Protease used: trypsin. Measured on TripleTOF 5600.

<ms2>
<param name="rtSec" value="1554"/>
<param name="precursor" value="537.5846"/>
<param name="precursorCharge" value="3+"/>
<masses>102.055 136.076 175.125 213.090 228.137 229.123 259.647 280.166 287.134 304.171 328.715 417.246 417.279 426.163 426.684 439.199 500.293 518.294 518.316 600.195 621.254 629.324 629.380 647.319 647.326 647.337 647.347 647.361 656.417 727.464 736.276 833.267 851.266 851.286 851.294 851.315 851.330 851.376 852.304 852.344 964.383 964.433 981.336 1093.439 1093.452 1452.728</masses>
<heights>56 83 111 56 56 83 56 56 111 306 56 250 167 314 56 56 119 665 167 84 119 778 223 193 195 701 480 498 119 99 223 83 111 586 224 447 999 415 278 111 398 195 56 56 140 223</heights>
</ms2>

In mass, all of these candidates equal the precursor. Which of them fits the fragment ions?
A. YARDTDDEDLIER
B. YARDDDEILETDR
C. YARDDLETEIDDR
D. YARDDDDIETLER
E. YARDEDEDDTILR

D fits best.

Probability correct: 99%
Identified fragments:
102.06  imm. E
136.08  imm. Y
175.13  y1
259.65  y4^2
287.13  y2-17
304.17  y2
417.25  y3
426.16  b7^2
500.29  y4-18
518.29  y4
621.25  b5
629.32  y5-18
647.34  y5
736.28  b6
851.32  b7
852.30  b7+i
964.38  b8
1093.44  b9